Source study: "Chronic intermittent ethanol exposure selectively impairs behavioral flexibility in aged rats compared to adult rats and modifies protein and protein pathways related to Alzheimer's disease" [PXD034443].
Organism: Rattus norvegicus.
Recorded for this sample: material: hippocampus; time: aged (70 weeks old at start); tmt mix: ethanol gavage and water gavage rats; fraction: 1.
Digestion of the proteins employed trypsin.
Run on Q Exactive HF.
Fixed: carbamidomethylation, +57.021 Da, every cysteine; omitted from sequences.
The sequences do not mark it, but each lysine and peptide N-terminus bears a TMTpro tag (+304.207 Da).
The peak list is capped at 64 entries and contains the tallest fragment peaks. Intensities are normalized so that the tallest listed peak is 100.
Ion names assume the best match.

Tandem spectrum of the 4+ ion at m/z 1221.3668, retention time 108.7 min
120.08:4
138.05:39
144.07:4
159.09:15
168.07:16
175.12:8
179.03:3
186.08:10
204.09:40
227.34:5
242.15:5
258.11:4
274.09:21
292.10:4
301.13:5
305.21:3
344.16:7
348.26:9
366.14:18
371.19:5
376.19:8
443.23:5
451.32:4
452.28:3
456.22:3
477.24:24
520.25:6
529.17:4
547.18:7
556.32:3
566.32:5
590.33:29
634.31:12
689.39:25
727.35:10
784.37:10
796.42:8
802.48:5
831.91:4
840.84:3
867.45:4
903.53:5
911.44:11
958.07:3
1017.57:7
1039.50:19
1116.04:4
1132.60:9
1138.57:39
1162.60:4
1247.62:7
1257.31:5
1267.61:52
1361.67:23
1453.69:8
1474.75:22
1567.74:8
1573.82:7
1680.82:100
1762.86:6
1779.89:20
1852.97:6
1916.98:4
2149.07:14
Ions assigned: 175.12: y1 +R, 376.19: y3 +SN, 477.24: y4 +T, 590.33: y5 +I, 689.39: y6 +V, 802.48: y7 +I, 903.53: y8 +T, 1017.57: y9 +N, 1132.60: y10 +D, 1247.62: y11 +D, 1361.67: y12 +N, 1474.75: y13 +L, 1573.82: y14 +V, 1916.98: y17 +PVM[Oxidation], 452.28: b1 +F, 566.32: b2 +N, 796.42: b4 +TE, 911.44: b5 +D, 1039.50: b6 +Q, 1138.57: b7 +V, 1267.61: b8 +E, 1453.69: b9 +W, 1567.74: b10 +N, 1680.82: b11 +L, 1779.89: b12 +V, 1852.97: y17-64, 1762.86: b12-17, 242.15: internal LQ, 258.11: internal QE, 301.13: internal WN, 344.16: internal PVM[Oxidation], 371.19: internal LQE, 443.23: internal PVM[Oxidation]V, 556.32: internal PVM[Oxidation]VL, 120.08: F immonium, 159.09: W immonium, 305.21: tag ion
Ranking:
1) FNTEDQVEWNLVLQEVAAFIEADPVM[Oxidation]VLNDDNTIVITSNR: 99%
Formula: C209[13C]7H338N52[15N]2O72S | Theoretical neutral mass: 4881.4343 Da | Bond coverage: 25 of 39 | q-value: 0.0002